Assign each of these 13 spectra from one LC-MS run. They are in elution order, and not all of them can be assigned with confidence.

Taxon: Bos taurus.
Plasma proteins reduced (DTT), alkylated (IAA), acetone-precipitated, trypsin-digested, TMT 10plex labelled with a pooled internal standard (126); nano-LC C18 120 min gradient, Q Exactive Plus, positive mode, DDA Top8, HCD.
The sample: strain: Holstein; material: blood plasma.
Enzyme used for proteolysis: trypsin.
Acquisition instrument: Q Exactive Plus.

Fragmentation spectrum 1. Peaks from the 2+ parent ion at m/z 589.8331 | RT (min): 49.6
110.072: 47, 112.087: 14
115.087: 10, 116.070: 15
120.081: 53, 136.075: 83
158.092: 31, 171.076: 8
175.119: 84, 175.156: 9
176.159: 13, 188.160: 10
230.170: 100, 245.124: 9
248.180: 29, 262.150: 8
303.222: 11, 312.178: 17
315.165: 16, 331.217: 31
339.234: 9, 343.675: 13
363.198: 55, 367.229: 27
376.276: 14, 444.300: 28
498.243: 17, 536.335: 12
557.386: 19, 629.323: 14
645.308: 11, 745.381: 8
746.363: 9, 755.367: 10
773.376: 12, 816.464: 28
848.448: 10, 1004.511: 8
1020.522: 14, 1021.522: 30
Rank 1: [+229.1629]-TLISGDTSR, favoured
Marked peaks:
110.072: 47 ?, 112.087: 14 immonium R-NH3
115.087: 10 ?, 116.070: 15 ?
120.081: 53 ?, 136.075: 83 ?
158.092: 31 y1-NH3, 171.076: 8 ?
175.119: 84 y1, 175.156: 9 ?
176.159: 13 ?, 188.160: 10 ?
230.170: 100 intact tag, 245.124: 9 y2-NH3
248.180: 29 ?, 262.150: 8 y2
303.222: 11 a1, 312.178: 17 ?
315.165: 16 ?, 331.217: 31 b1
339.234: 9 ?, 343.675: 13 ?
363.198: 55 y3, 367.229: 27 ?
376.276: 14 ?, 444.300: 28 b2
498.243: 17 ?, 536.335: 12 ?
557.386: 19 b3, 629.323: 14 ?
645.308: 11 ?, 745.381: 8 ?
746.363: 9 ?, 755.367: 10 ?
773.376: 12 ?, 816.464: 28 b6
848.448: 10 y8, 1004.511: 8 ?
1020.522: 14 ?, 1021.522: 30 ?

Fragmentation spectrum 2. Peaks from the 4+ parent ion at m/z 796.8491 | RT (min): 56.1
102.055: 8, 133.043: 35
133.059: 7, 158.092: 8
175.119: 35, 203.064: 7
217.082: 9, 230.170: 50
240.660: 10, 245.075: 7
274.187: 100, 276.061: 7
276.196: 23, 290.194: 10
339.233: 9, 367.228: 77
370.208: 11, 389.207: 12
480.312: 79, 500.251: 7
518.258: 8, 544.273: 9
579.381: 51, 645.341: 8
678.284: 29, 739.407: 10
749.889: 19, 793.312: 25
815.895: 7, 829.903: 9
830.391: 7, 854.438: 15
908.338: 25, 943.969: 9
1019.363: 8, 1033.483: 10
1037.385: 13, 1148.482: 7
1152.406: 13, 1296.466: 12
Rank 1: [+229.1629]-HLVC[+57.0215]N[+0.9840]GDK[+229.1629]DC[+57.0215]LDGSDEDDC[+57.0215]EDVR picked at isotope +2, probable
Share of listed intensity explained: 87%
Residues the ladder does not order: G6-D9, L11-D12, G13-S14, E20-D21
Marked peaks:
102.055: 8 immonium E, 133.043: 35 immonium C(cam)
133.059: 7 ?, 158.092: 8 y1-NH3
175.119: 35 y1, 203.064: 7 internal SD
217.082: 9 internal DE-CO, 230.170: 50 intact tag
240.660: 10 b2^2+, 245.075: 7 internal DE
274.187: 100 y2, 276.061: 7 ?
276.196: 23 ?, 290.194: 10 b3^2+
339.233: 9 a1, 367.228: 77 b1
370.208: 11 b4^2+, 389.207: 12 ?
480.312: 79 b2, 500.251: 7 ?
518.258: 8 y4, 544.273: 9 ?
579.381: 51 b3, 645.341: 8 internal N[+0.9840]GDK[+229.1629]
678.284: 29 y5, 739.407: 10 b4
749.889: 19 b9^2+, 793.312: 25 y6
815.895: 7 ?, 829.903: 9 b10^2+
830.391: 7 ?, 854.438: 15 b5
908.338: 25 y7, 943.969: 9 ?
1019.363: 8 y8-H2O, 1033.483: 10 ?
1037.385: 13 y8, 1148.482: 7 ?
1152.406: 13 y9, 1296.466: 12 y11

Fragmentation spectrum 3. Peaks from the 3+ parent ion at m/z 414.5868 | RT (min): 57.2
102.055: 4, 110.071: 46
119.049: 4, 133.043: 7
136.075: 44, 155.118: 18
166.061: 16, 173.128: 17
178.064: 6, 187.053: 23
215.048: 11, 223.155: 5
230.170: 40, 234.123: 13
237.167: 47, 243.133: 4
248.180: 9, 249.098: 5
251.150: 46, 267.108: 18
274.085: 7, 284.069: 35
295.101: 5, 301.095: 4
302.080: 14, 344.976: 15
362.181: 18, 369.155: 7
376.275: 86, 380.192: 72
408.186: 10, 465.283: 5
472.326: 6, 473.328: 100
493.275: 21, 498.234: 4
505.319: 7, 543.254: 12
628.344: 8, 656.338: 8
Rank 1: IHELYLPK[+229.1629], secure
Share of listed intensity explained: 71%
Residues the ladder does not order: I1-H2
Marked peaks:
102.055: 4 immonium E, 110.071: 46 immonium H
119.049: 4 ?, 133.043: 7 ?
136.075: 44 immonium Y, 155.118: 18 ?
166.061: 16 ?, 173.128: 17 ?
178.064: 6 ?, 187.053: 23 ?
215.048: 11 ?, 223.155: 5 a2
230.170: 40 intact tag, 234.123: 13 ?
237.167: 47 y2^2+, 243.133: 4 internal EL
248.180: 9 ?, 249.098: 5 internal HE-H2O
251.150: 46 b2, 267.108: 18 internal HE
274.085: 7 ?, 284.069: 35 ?
295.101: 5 ?, 301.095: 4 ?
302.080: 14 ?, 344.976: 15 ?
362.181: 18 b3-H2O, 369.155: 7 ?
376.275: 86 y1, 380.192: 72 b3
408.186: 10 ?, 465.283: 5 a4
472.326: 6 ?, 473.328: 100 y2
493.275: 21 b4, 498.234: 4 ?
505.319: 7 ?, 543.254: 12 internal HELY
628.344: 8 a5, 656.338: 8 b5

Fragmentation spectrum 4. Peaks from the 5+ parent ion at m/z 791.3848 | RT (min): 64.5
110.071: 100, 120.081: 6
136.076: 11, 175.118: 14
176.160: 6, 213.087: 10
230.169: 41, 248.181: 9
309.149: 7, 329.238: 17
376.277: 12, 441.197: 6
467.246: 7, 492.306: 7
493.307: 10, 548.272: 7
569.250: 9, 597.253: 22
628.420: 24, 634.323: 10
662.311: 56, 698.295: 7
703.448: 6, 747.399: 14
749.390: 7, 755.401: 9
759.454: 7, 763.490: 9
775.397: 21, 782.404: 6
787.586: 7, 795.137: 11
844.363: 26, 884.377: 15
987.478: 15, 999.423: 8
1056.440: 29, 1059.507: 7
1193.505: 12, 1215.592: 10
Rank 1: [+229.1629]-TC[+57.0215]GNIPDLDHGDVK[+229.1629]PSVPPYHHGDSVEFSC[+57.0215]R picked at isotope +2, probable
Share of listed intensity explained: 75%
Residues the ladder does not order: T1-G3, P6-D7, L8-D9, H10-V17, P18-H21, S25-V26, F28-C30
Marked peaks:
110.071: 100 immonium H, 120.081: 6 immonium F
136.076: 11 immonium Y, 175.118: 14 y1
176.160: 6 ?, 213.087: 10 internal PD
230.169: 41 intact tag, 248.181: 9 ?
309.149: 7 ?, 329.238: 17 ?
376.277: 12 ?, 441.197: 6 internal PDLD
467.246: 7 ?, 492.306: 7 ?
493.307: 10 ?, 548.272: 7 b3
569.250: 9 y4, 597.253: 22 y10^2+
628.420: 24 ?, 634.323: 10 ?
662.311: 56 b4, 698.295: 7 y5
703.448: 6 ?, 747.399: 14 a5
749.390: 7 ?, 755.401: 9 b17^3+
759.454: 7 ?, 763.490: 9 ?
775.397: 21 b5, 782.404: 6 ?
787.586: 7 precursor-NH3^5+, 795.137: 11 ?
844.363: 26 y14^2+, 884.377: 15 y7
987.478: 15 b7, 999.423: 8 y8
1056.440: 29 y9, 1059.507: 7 y26^3+
1193.505: 12 y10, 1215.592: 10 b9

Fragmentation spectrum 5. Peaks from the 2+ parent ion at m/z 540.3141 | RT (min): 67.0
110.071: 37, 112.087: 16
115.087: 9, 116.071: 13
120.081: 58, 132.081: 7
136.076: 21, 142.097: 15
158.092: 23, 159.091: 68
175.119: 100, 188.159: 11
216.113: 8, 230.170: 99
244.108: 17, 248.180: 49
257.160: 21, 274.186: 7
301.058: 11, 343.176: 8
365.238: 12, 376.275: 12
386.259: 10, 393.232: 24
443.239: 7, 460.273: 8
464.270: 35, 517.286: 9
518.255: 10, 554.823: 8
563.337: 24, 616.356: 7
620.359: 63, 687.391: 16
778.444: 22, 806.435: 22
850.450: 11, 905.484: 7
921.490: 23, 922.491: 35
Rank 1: [+229.1629]-YAVGWVR, secure
Share of listed intensity explained: 65%
Residues the ladder does not order: none
Marked peaks:
110.071: 37 ?, 112.087: 16 immonium R-NH3
115.087: 9 ?, 116.071: 13 ?
120.081: 58 ?, 132.081: 7 ?
136.076: 21 immonium Y, 142.097: 15 ?
158.092: 23 y1-NH3, 159.091: 68 immonium W
175.119: 100 y1, 188.159: 11 ?
216.113: 8 internal GW-CO, 230.170: 99 intact tag
244.108: 17 internal GW, 248.180: 49 ?
257.160: 21 y2-NH3, 274.186: 7 y2
301.058: 11 ?, 343.176: 8 internal VGW
365.238: 12 a1, 376.275: 12 ?
386.259: 10 ?, 393.232: 24 b1
443.239: 7 y3-NH3, 460.273: 8 ?
464.270: 35 b2, 517.286: 9 y4
518.255: 10 ?, 554.823: 8 ?
563.337: 24 b3, 616.356: 7 y5
620.359: 63 b4, 687.391: 16 y6
778.444: 22 a5, 806.435: 22 b5
850.450: 11 ?, 905.484: 7 ?
921.490: 23 ?, 922.491: 35 ?

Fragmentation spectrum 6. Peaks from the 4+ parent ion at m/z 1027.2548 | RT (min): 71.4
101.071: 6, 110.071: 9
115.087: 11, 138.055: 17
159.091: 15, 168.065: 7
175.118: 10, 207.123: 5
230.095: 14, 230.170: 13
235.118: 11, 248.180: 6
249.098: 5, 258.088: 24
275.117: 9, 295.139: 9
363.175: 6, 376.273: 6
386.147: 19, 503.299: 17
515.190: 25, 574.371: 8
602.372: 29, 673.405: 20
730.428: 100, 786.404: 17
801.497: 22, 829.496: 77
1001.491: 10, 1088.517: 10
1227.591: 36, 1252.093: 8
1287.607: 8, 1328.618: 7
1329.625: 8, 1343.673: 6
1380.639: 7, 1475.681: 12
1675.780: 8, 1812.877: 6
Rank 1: [+229.1629]-ATTVAGVPC[+57.0215]QEWAAQEPHQHSIFTPETNPQSGLER picked at isotope +3, probable
Share of listed intensity explained: 86%
Residues the ladder does not order: A1-T3, P8-E11, A14-Q19, H20-I22, P25-E26, T27-N28, P29-E34
Marked peaks:
101.071: 6 immonium Q, 110.071: 9 immonium H
115.087: 11 ?, 138.055: 17 ?
159.091: 15 immonium W, 168.065: 7 ?
175.118: 10 y1, 207.123: 5 internal PH-CO
230.095: 14 internal PC[+57.0215]-CO, 230.170: 13 intact tag
235.118: 11 internal PH, 248.180: 6 ?
249.098: 5 ?, 258.088: 24 internal PC[+57.0215]
275.117: 9 ?, 295.139: 9 ?
363.175: 6 internal PHQ, 376.273: 6 ?
386.147: 19 internal PC[+57.0215]Q, 503.299: 17 b3
515.190: 25 internal PC[+57.0215]QE, 574.371: 8 a4
602.372: 29 b4, 673.405: 20 b5
730.428: 100 b6, 786.404: 17 y7
801.497: 22 a7, 829.496: 77 b7
1001.491: 10 y9, 1088.517: 10 ?
1227.591: 36 y11, 1252.093: 8 y22^2+
1287.607: 8 y23^2+, 1328.618: 7 y12
1329.625: 8 y12 13C, 1343.673: 6 b11
1380.639: 7 y24^2+, 1475.681: 12 y13
1675.780: 8 ?, 1812.877: 6 y16

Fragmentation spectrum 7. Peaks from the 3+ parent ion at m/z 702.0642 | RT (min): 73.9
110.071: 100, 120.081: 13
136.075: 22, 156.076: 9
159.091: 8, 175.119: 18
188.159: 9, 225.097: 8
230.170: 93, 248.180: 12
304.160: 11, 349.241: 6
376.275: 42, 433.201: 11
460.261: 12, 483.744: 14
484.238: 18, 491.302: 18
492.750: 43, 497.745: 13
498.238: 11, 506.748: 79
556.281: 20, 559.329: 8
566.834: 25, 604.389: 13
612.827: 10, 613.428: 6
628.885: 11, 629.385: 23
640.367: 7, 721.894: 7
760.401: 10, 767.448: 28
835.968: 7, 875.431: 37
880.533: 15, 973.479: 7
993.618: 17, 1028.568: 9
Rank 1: [+229.1629]-TEVSNN[+0.9840]HVLIYLDK[+229.1629], probable; alternatively [+229.1629]-TEVSN[+0.9840]NHVLIYLDK[+229.1629], outside chance
The peaks do not settle the modification site.
Share of listed intensity explained: 66%
Residues the ladder does not order: T1-E2, S4-N5
Marked peaks for the leading candidate:
110.071: 100 immonium H, 120.081: 13 ?
136.075: 22 immonium Y, 156.076: 9 ?
159.091: 8 ?, 175.119: 18 ?
188.159: 9 ?, 225.097: 8 ?
230.170: 93 intact tag, 248.180: 12 ?
304.160: 11 ?, 349.241: 6 ?
376.275: 42 y1, 433.201: 11 ?
460.261: 12 b2, 483.744: 14 ?
484.238: 18 ?, 491.302: 18 y2
492.750: 43 ?, 497.745: 13 b7-H2O^2+
498.238: 11 b7-NH3^2+, 506.748: 79 b7^2+
556.281: 20 b8^2+, 559.329: 8 b3
566.834: 25 ?, 604.389: 13 y3
612.827: 10 b9^2+, 613.428: 6 ?
628.885: 11 ?, 629.385: 23 ?
640.367: 7 ?, 721.894: 7 ?
760.401: 10 b5, 767.448: 28 y4
835.968: 7 ?, 875.431: 37 b6
880.533: 15 y5, 973.479: 7 ?
993.618: 17 y6, 1028.568: 9 ?

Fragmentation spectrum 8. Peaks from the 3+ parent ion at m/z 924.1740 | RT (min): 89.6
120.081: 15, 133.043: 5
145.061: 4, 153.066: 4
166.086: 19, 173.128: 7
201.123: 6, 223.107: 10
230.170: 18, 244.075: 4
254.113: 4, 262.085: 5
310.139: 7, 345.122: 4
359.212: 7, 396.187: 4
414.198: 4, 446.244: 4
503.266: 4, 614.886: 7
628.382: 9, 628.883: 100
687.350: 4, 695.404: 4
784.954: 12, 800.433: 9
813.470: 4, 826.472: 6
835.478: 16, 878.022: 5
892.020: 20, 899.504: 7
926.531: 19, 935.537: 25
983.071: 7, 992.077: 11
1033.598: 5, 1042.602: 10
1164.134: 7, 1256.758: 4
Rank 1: [+229.1629]-MAPAGLSLGAAILC[+57.0215]LLAWAGLAAGDR picked at isotope +2, uncertain
Marked peaks:
120.081: 15 ?, 133.043: 5 immonium C(cam)
145.061: 4 ?, 153.066: 4 ?
166.086: 19 ?, 173.128: 7 ?
201.123: 6 ?, 223.107: 10 ?
230.170: 18 intact tag, 244.075: 4 ?
254.113: 4 ?, 262.085: 5 ?
310.139: 7 ?, 345.122: 4 ?
359.212: 7 ?, 396.187: 4 ?
414.198: 4 ?, 446.244: 4 ?
503.266: 4 ?, 614.886: 7 ?
628.382: 9 ?, 628.883: 100 ?
687.350: 4 y13^2+, 695.404: 4 ?
784.954: 12 ?, 800.433: 9 y15^2+
813.470: 4 ?, 826.472: 6 ?
835.478: 16 ?, 878.022: 5 ?
892.020: 20 ?, 899.504: 7 ?
926.531: 19 ?, 935.537: 25 ?
983.071: 7 ?, 992.077: 11 ?
1033.598: 5 ?, 1042.602: 10 ?
1164.134: 7 ?, 1256.758: 4 ?

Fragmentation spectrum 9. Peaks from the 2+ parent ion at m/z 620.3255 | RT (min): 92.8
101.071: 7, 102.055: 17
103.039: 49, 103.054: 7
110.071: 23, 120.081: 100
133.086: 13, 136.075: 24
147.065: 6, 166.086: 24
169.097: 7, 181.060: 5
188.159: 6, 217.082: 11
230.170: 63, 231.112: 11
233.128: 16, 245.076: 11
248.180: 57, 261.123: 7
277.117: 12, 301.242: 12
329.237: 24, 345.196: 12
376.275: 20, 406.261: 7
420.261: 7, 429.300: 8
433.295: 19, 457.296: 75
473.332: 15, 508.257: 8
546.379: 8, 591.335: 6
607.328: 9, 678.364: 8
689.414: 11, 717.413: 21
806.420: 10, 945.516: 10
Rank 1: [+229.1629]-VQPYLDEF, secure
Share of listed intensity explained: 59%
Residues the ladder does not order: P3-Y4, L5-D6
Marked peaks:
101.071: 7 immonium Q, 102.055: 17 immonium E
103.039: 49 ?, 103.054: 7 ?
110.071: 23 ?, 120.081: 100 immonium F
133.086: 13 ?, 136.075: 24 immonium Y
147.065: 6 ?, 166.086: 24 y1
169.097: 7 ?, 181.060: 5 ?
188.159: 6 ?, 217.082: 11 internal DE-CO
230.170: 63 intact tag, 231.112: 11 ?
233.128: 16 internal PY-CO, 245.076: 11 internal DE
248.180: 57 ?, 261.123: 7 internal PY
277.117: 12 y2-H2O, 301.242: 12 a1
329.237: 24 b1, 345.196: 12 ?
376.275: 20 ?, 406.261: 7 ?
420.261: 7 ?, 429.300: 8 a2
433.295: 19 ?, 457.296: 75 b2
473.332: 15 ?, 508.257: 8 ?
546.379: 8 ?, 591.335: 6 ?
607.328: 9 ?, 678.364: 8 ?
689.414: 11 a4, 717.413: 21 b4
806.420: 10 ?, 945.516: 10 b6

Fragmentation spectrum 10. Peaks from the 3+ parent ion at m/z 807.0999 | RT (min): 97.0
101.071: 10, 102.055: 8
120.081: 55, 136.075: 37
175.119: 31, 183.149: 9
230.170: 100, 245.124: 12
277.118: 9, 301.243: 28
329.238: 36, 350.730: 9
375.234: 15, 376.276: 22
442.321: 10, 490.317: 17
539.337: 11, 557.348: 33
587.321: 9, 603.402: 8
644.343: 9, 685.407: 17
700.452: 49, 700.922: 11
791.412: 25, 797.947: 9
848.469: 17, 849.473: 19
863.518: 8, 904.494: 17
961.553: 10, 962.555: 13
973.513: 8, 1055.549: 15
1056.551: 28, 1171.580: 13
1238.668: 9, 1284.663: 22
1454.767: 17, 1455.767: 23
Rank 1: [+229.1629]-IEN[+0.9840]GFLSESTFTYPLNK[+229.1629], probable
Share of listed intensity explained: 47%
Residues the ladder does not order: I1-N3, S7-T12
Marked peaks:
101.071: 10 ?, 102.055: 8 immonium E
120.081: 55 immonium F, 136.075: 37 immonium Y
175.119: 31 ?, 183.149: 9 ?
230.170: 100 intact tag, 245.124: 12 ?
277.118: 9 ?, 301.243: 28 ?
329.238: 36 ?, 350.730: 9 y4^2+
375.234: 15 ?, 376.276: 22 y1
442.321: 10 ?, 490.317: 17 y2
539.337: 11 ?, 557.348: 33 ?
587.321: 9 b3, 603.402: 8 y3
644.343: 9 b4, 685.407: 17 ?
700.452: 49 y4, 700.922: 11 ?
791.412: 25 b5, 797.947: 9 ?
848.469: 17 ?, 849.473: 19 ?
863.518: 8 y5, 904.494: 17 b6
961.553: 10 ?, 962.555: 13 ?
973.513: 8 b7-H2O, 1055.549: 15 ?
1056.551: 28 ?, 1171.580: 13 ?
1238.668: 9 ?, 1284.663: 22 ?
1454.767: 17 ?, 1455.767: 23 ?

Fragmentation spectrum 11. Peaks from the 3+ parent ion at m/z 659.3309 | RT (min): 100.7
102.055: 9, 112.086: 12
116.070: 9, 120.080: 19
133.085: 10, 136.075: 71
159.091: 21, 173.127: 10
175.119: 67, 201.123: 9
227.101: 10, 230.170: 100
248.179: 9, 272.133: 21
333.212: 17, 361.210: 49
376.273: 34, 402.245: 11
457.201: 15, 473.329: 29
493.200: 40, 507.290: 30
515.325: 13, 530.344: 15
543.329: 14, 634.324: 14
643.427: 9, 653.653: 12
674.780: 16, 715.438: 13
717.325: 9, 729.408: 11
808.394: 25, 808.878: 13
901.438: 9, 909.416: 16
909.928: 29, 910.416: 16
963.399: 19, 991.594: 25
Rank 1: [+229.1629]-MPC[+57.0215]TEDYLSLILNR with a sodium ion in place of a proton (+21.982 Da); the site is not settled, uncertain
Marked peaks:
102.055: 9 immonium E, 112.086: 12 immonium R-NH3
116.070: 9 ?, 120.080: 19 ?
133.085: 10 ?, 136.075: 71 immonium Y
159.091: 21 ?, 173.127: 10 ?
175.119: 67 y1, 201.123: 9 ?
227.101: 10 ?, 230.170: 100 intact tag
248.179: 9 ?, 272.133: 21 y2-NH3
333.212: 17 a1, 361.210: 49 b1
376.273: 34 ?, 402.245: 11 y3
457.201: 15 ?, 473.329: 29 ?
493.200: 40 ?, 507.290: 30 ?
515.325: 13 y4, 530.344: 15 ?
543.329: 14 ?, 634.324: 14 ?
643.427: 9 ?, 653.653: 12 precursor-NH3^3+
674.780: 16 ?, 715.438: 13 y6
717.325: 9 ?, 729.408: 11 ?
808.394: 25 y13^2+, 808.878: 13 ?
901.438: 9 ?, 909.416: 16 ?
909.928: 29 ?, 910.416: 16 ?
963.399: 19 ?, 991.594: 25 y8

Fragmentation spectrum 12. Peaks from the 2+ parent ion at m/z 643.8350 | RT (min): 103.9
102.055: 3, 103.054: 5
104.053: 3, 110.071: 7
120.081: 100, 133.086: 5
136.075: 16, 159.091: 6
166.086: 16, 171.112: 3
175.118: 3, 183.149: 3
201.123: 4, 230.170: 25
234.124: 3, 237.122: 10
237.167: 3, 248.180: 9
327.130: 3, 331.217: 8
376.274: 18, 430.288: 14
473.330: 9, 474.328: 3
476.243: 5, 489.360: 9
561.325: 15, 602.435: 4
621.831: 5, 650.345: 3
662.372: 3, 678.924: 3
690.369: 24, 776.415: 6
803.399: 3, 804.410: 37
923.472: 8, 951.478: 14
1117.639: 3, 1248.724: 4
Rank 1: [+229.1629]-TVMENFVAF, secure
Share of listed intensity explained: 67%
Residues the ladder does not order: none
Marked peaks:
102.055: 3 immonium E, 103.054: 5 ?
104.053: 3 immonium M, 110.071: 7 ?
120.081: 100 immonium F, 133.086: 5 ?
136.075: 16 ?, 159.091: 6 ?
166.086: 16 y1, 171.112: 3 internal VA
175.118: 3 ?, 183.149: 3 ?
201.123: 4 ?, 230.170: 25 intact tag
234.124: 3 ?, 237.122: 10 y2
237.167: 3 ?, 248.180: 9 ?
327.130: 3 ?, 331.217: 8 b1
376.274: 18 ?, 430.288: 14 b2
473.330: 9 ?, 474.328: 3 ?
476.243: 5 ?, 489.360: 9 ?
561.325: 15 b3, 602.435: 4 ?
621.831: 5 ?, 650.345: 3 ?
662.372: 3 a4, 678.924: 3 ?
690.369: 24 b4, 776.415: 6 a5
803.399: 3 ?, 804.410: 37 b5
923.472: 8 ?, 951.478: 14 b6
1117.639: 3 ?, 1248.724: 4 ?

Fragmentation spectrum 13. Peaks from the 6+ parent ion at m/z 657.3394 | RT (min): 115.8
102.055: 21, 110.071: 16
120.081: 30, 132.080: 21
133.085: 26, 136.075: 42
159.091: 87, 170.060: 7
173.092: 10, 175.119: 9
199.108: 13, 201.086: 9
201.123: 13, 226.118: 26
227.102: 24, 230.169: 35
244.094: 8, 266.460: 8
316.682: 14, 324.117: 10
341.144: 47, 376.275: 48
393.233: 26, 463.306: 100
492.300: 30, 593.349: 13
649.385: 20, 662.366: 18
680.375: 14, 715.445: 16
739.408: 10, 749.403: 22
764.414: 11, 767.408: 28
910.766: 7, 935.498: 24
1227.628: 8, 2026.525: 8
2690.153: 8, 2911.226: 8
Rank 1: [+229.1629]-YVTSSPAPEPQDPSVYFVHSILTVAEEDWSK[+229.1629] picked at isotope +2, probable
Share of listed intensity explained: 84%
Residues the ladder does not order: P6-A7, P8-E27
Marked peaks:
102.055: 21 immonium E, 110.071: 16 immonium H
120.081: 30 immonium F, 132.080: 21 ?
133.085: 26 ?, 136.075: 42 immonium Y
159.091: 87 immonium W, 170.060: 7 ?
173.092: 10 internal AE-CO, 175.119: 9 ?
199.108: 13 internal PE-CO, 201.086: 9 internal AE
201.123: 13 internal VT, 226.118: 26 internal PQ
227.102: 24 internal PE, 230.169: 35 intact tag
244.094: 8 internal QD, 266.460: 8 ?
316.682: 14 y3-NH3^2+, 324.117: 10 ?
341.144: 47 internal PQD, 376.275: 48 y1
393.233: 26 b1, 463.306: 100 y2
492.300: 30 b2, 593.349: 13 b3
649.385: 20 y3, 662.366: 18 b4-H2O
680.375: 14 b4, 715.445: 16 ?
739.408: 10 ?, 749.403: 22 b5-H2O
764.414: 11 y4, 767.408: 28 b5
910.766: 7 ?, 935.498: 24 b7
1227.628: 8 ?, 2026.525: 8 ?
2690.153: 8 ?, 2911.226: 8 ?